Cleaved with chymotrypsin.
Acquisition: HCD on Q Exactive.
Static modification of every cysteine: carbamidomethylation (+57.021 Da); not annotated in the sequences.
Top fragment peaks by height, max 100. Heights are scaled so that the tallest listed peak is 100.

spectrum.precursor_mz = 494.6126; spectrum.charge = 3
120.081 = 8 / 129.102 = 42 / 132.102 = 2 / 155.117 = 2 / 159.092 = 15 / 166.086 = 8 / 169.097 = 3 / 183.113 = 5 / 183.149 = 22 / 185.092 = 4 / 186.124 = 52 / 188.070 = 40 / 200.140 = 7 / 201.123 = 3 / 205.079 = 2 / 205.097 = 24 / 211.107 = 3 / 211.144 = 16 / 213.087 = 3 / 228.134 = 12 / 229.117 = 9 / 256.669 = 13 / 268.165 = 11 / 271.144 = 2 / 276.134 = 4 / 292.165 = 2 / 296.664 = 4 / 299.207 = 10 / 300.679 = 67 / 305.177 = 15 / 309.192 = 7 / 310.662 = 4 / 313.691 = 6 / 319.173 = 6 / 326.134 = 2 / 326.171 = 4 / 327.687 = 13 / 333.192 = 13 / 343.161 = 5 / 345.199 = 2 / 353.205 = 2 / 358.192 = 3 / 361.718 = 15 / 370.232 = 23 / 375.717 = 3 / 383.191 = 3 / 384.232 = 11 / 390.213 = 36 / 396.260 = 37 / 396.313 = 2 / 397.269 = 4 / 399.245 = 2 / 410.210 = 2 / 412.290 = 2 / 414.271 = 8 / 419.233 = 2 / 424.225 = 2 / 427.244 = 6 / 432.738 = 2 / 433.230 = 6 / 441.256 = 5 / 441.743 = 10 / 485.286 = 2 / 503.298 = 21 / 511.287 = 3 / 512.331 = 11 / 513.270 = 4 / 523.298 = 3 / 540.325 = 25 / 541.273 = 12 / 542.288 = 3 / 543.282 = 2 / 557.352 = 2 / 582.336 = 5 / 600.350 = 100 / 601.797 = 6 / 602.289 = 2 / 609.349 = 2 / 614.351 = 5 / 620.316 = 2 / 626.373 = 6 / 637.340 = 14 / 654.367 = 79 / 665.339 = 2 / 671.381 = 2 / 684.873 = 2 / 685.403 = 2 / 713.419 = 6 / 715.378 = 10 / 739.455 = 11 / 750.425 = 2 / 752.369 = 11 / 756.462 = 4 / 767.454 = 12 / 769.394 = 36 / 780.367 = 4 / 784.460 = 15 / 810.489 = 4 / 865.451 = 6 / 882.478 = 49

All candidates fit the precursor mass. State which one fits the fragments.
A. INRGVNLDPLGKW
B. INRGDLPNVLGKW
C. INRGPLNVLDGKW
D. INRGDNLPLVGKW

INRGVNLDPLGKW, labeled A.

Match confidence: confident
Peak annotations: immonium W = 159.092 | internal PL-CO = 183.149 | internal DP-CO = 185.092 | internal GK = 186.124 | a2 = 200.140 | internal LD-CO = 201.123 | y1 = 205.097 | b2-NH3 = 211.107 | internal PL = 211.144 | internal DP = 213.087 | b2 = 228.134 | internal LD = 229.117 | internal PLG = 268.165 | y5-NH3^2+ = 292.165 | internal LGK = 299.207 | y5^2+ = 300.679 | b6-NH3^2+ = 319.173 | internal LDP = 326.171 | b6^2+ = 327.687 | y2 = 333.192 | internal NLD = 343.161 | y6^2+ = 358.192 | b7-NH3^2+ = 375.717 | internal DPLG = 383.191 | b3 = 384.232 | y3 = 390.213 | internal PLGK = 396.260 | b4-NH3 = 424.225 | internal NRGV = 427.244 | b8-H2O^2+ = 432.738 | b8-NH3^2+ = 433.230 | b4 = 441.256 | b8^2+ = 441.743 | y4-H2O = 485.286 | y4 = 503.298 | a5 = 512.331 | b5-NH3 = 523.298 | b5 = 540.325 | y5 = 600.350 | a6 = 626.373 | b6-NH3 = 637.340 | b6 = 654.367 | y12^2+ = 684.873 | y6 = 715.378 | a7 = 739.455 | b7-NH3 = 750.425 | b7 = 767.454 | b8-NH3 = 865.451 | b8 = 882.478